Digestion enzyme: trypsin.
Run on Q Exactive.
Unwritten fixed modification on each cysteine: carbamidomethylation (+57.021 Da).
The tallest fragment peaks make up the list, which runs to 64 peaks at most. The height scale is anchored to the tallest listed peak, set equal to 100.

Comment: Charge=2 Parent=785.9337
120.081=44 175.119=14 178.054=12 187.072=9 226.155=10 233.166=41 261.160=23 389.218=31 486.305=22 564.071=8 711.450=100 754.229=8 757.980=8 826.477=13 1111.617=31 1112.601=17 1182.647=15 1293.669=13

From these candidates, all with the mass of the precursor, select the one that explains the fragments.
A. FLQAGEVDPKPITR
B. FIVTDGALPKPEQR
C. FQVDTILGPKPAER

Choice A (FLQAGEVDPKPITR).

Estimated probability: 99%
Ion assignments:
- 175.119: y1
- 486.305: y4
- 711.450: y6
- 826.477: y7
- 1111.617: y10
- 1182.647: y11
- 261.160: b2
- 389.218: b3
- 1293.669: y12-NH3
- 233.166: a2
- 187.072: internal-GE
- 226.155: internal-PK
- 120.081: imm. F